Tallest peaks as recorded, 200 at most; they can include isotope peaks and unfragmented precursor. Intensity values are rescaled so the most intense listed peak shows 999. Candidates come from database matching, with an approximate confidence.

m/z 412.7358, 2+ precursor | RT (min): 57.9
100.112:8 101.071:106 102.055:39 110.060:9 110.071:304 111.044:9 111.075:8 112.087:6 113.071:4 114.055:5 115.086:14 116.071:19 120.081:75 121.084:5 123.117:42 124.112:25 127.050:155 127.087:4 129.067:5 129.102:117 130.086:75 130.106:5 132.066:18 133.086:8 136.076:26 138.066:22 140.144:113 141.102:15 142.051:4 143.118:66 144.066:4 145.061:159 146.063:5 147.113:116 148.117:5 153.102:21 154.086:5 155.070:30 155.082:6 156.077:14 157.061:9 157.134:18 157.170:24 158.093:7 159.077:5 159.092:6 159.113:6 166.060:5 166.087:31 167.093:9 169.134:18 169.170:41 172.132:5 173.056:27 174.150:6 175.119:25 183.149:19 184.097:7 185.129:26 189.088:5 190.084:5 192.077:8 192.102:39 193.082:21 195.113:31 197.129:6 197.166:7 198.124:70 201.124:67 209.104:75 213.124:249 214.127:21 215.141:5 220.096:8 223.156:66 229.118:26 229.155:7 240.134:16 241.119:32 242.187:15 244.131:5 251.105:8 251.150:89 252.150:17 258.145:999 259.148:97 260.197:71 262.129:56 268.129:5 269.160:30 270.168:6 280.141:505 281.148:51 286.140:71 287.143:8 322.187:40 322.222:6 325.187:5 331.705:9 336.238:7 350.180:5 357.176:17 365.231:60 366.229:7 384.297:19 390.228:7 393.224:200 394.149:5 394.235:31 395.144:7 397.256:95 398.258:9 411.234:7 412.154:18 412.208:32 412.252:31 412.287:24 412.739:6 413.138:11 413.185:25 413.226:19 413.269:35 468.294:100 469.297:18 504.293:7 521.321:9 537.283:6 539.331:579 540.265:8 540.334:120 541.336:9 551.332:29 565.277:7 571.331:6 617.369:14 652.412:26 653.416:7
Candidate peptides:
1) (+57.02)-DIAAHIK, probability 80%
2) D(+57.02)IAAHIK, probability 10%
Taxon: Homo sapiens
Fragment assignments for the first candidate: 110.071 Imm-H, 111.075 Imm-H+i, 129.102 y1-18, 130.086 y1-17, 130.106 y1-18+i, 145.061 a1, 146.063 a1+i, 147.113 y1, 148.117 y1+i, 157.134 IA-28 internal, 173.056 b1, 185.129 IA internal, 209.104 AH internal, 223.156 HI-28 internal, 242.187 y2-18, 251.150 HI internal, 258.145 a2, 259.148 a2+i, 260.197 y2, 268.129 b2-18, 270.168 y5^2, 280.141 AAH internal, 286.140 b2, 287.143 b2+i, 322.187 AHI internal, 357.176 b3, 393.224 IAAH internal, 397.256 y3, 398.258 y3+i, 468.294 y4, 469.297 y4+i, 539.331 y5, 540.334 y5+i, 541.336 y5+2i, 565.277 b5, 652.412 y6, 653.416 y6+i

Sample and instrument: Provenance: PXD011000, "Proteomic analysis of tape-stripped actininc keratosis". Origin (species): Homo sapiens. The study evaluates tape stripping of the stratum corneum as a non-invasive way to profile the skin proteome in actinic keratosis. Tape strips from lesional and normal skin of five patients were analysed by label-free LC-MS/MS, each in two technical replicate injections. The sample: material: skin stratum corneum (tape strip); clinical group: normal skin. The protease used was trypsin. Recorded with HCD fragmentation (instrument: Q Exactive).